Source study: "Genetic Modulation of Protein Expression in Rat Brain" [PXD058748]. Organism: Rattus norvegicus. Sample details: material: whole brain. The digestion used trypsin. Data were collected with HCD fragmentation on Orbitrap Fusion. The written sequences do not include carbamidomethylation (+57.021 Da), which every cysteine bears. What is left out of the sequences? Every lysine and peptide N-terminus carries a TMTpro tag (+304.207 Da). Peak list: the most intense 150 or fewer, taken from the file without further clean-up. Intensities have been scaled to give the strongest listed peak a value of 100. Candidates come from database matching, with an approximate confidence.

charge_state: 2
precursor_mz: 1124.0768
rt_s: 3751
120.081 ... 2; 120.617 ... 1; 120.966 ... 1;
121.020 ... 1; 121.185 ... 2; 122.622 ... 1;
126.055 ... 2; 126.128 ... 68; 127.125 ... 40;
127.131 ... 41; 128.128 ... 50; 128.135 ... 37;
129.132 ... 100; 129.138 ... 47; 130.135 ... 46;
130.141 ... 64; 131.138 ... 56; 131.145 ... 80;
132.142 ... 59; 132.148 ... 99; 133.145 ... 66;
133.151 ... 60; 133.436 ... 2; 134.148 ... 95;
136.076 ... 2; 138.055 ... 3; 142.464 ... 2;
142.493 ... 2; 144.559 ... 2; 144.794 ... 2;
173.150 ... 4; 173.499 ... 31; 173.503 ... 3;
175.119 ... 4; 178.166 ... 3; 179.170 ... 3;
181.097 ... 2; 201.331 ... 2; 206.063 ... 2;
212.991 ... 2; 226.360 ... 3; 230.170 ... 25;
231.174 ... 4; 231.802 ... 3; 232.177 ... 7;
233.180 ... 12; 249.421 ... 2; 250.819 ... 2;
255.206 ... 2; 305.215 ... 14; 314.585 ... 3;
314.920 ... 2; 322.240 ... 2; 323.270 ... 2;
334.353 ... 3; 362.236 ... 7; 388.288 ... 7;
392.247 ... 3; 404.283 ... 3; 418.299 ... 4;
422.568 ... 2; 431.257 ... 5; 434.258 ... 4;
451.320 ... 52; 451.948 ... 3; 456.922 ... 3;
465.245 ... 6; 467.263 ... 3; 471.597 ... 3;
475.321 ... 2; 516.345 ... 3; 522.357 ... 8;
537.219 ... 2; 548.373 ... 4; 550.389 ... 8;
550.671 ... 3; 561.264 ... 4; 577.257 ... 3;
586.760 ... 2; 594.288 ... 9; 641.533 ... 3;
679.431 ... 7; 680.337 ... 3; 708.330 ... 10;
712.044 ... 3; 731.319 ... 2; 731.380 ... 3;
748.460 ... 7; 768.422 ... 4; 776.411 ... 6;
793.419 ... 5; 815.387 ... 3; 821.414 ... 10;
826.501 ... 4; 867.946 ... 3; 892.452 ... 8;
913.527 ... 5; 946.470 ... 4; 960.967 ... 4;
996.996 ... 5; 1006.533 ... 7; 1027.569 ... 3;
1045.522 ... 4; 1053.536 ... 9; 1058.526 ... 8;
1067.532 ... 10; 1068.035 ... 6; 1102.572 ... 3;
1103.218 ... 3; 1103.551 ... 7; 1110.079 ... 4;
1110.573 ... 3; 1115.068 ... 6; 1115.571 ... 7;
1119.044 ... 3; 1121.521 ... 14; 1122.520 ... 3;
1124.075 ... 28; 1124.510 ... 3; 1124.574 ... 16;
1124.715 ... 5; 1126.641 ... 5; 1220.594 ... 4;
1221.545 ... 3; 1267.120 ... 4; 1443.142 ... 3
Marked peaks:
y1: 451.320
y2: 550.389
y3: 679.431
y4: 826.501
y5: 913.527
y6: 1027.569
y7: 1126.641
b1: 465.245
b2: 594.288
b3: 708.330
b4: 821.414
b5: 892.452
b7: 1121.521
b8: 1220.594
a3: 680.337
a4: 793.419
precursor-H2O 2+: 1115.068
precursor 2+: 1124.075
imm F: 120.081
tag ion: 305.215
reporter ion: 126.128
reporter ion: 127.125
reporter ion: 127.131
reporter ion: 128.128
reporter ion: 128.135
reporter ion: 129.132
reporter ion: 129.138
reporter ion: 130.135
reporter ion: 130.141
reporter ion: 131.138
reporter ion: 131.145
reporter ion: 132.142
reporter ion: 132.148
reporter ion: 133.145
reporter ion: 133.151
reporter ion: 134.148
precursor-H2O 2+ 13C: 1115.571
b7 13C: 1122.520
precursor 2+ 13C: 1124.574
Potential peptides: {"CENLANDVNSFEVK": "almost certain"}
Modifications: only the fixed ones | Formula: C84[13C]14H157N21[15N]4O32S | Bond coverage: 12 of 13 | Order not shown by the fragments: N6-D7